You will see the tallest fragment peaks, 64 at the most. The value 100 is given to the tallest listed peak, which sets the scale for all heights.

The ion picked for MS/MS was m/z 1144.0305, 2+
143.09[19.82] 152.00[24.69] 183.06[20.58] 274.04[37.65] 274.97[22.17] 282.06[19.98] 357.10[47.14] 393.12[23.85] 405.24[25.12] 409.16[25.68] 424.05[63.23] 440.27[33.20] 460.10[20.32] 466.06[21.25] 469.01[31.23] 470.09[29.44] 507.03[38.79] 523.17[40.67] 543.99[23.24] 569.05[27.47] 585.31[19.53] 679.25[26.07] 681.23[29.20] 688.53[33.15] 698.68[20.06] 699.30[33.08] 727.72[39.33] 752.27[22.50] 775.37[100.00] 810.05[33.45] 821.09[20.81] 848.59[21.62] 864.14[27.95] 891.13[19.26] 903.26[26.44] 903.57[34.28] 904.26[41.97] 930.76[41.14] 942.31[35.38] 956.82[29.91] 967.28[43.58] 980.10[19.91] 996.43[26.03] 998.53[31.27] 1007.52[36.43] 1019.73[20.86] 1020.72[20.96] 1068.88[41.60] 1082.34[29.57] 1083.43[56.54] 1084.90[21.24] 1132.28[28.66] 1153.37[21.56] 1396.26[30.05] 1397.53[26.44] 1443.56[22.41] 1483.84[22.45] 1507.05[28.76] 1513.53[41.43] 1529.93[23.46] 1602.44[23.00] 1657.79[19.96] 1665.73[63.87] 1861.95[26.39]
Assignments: 274.04 b3, 460.10 a5, 469.01 y3, 681.23 y5, 698.68 y13^2, 752.27 y6, 891.13 b10, 967.28 y9, 1007.52 y20^2, 1082.34 y10, 1396.26 y13, 1657.79 y16
Proposed peptide: DGTITAASSSSINDGASALVM(+15.99)M(+15.99)R
Chance of being right: 0.90
Could also be: -
PTMs: oxidation on M21 and oxidation on M22
Calculated mass: 2286.0468 Da
Intensity explained: 17%
Protein: Acetyl-CoA C-acyltransferase (H16_A0170, Q0KF99)
Position in protein: 238-260
Species: Cupriavidus necator
Order not shown by the fragments: D1-T3, I4-A7, S11-N13, G15-S17, L19-V20, M21-R23

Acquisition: Source organism: Cupriavidus necator H16. Conditions of this sample: strain: H16 (ATCC 17699); material: cell pellet; medium: defined minimal medium DSM 55 modified. Proteolysis was carried out with trypsin. Acquisition was done on Orbitrap Fusion Lumos. Expect fragment mass errors of up to 0.5 m/z.